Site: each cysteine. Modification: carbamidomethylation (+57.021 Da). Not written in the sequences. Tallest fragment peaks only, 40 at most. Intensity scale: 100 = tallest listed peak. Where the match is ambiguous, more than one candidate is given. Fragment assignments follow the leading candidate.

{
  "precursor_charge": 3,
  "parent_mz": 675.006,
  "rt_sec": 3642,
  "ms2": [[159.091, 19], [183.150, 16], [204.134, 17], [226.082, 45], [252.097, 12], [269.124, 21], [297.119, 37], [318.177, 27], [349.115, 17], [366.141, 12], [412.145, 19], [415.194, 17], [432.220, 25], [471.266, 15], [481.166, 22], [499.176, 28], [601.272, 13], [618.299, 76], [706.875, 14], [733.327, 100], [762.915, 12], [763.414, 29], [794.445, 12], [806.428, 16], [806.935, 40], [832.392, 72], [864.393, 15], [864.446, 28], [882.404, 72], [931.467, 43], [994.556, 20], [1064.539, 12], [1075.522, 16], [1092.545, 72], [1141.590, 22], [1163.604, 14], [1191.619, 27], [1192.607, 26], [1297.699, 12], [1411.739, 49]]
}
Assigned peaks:
204.134 y2
318.177 y3
432.220 y4
618.299 y5
733.327 y6
832.392 y7
931.467 y8
1141.590 y10
1297.699 y11
1411.739 y12
762.915 y13²⁺
806.428 y14²⁺
226.082 b2
297.119 b3
412.145 b4
499.176 b5
882.404 b8
1092.545 b10
1191.619 b11
415.194 y4-NH3
601.272 y5-NH3
481.166 b5-H2O
864.393 b8-H2O
1075.522 b10-NH3
269.124 a3
1064.539 a10
471.266 int(SLNR)
159.091 imm. W
Peptide call: [Gln->pyro-Glu]-QNADSLNRPIVVDWNNGK (99%)
Modifications: cyclisation to pyroglutamate on the N-terminus
Molecular formula: C87H135N27O29
Theoretical neutral mass: 2021.9919 Da
Bonds covered: 14 of 17
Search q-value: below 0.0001

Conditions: The sample comes from Sordaria macrospora. The sample: strain: R19027 (wild type); genotype: wild type; genome: PRJNA391581; material: mycelium; time: 7 days; medium: BMM liquid medium; method: trypsin digestion, pH 8. enzyme=trypsin.